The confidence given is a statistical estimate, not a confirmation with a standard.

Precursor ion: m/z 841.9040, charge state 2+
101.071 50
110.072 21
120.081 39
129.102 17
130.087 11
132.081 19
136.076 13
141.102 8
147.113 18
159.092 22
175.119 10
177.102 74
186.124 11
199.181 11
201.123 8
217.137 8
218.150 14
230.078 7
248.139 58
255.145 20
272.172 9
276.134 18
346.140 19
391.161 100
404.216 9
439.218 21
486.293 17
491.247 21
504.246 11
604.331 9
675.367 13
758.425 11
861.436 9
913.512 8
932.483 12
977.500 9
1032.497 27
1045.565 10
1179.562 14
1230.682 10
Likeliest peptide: (+57.02)-AFDLFGNADALSADAK
Match confidence: 0.70
Observed mass: 1681.793 Da
Annotated peaks:
101.071 50 a1
110.072 21 ?
120.081 39 imm F
129.102 17 y1-H2O
130.087 11 y1-NH3
132.081 19 ?
136.076 13 ?
141.102 8 ?
147.113 18 y1
159.092 22 ?
175.119 10 ?
177.102 74 ?
186.124 11 ?
199.181 11 ?
201.123 8 y2-NH3
217.137 8 ?
218.150 14 y2
230.078 7 ?
248.139 58 a2
255.145 20 ?
272.172 9 ?
276.134 18 b2
346.140 19 ?
391.161 100 b3
404.216 9 y4
439.218 21 ?
486.293 17 ?
491.247 21 y5
504.246 11 b4
604.331 9 y6
675.367 13 y7
758.425 11 ?
861.436 9 y9
913.512 8 ?
932.483 12 ?
977.500 9 ?
1032.497 27 y11
1045.565 10 ?
1179.562 14 y12
1230.682 10 ?

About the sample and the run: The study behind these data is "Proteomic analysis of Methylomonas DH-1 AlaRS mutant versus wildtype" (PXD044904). The sample material stems from Methylomonas sp. The sample: strain: DH-1; material: cells; medium: nitrate mineral salts medium with 20% methane. The digesting enzyme was trypsin. Peptides were fragmented with HCD and the spectra were recorded on Q Exactive Plus.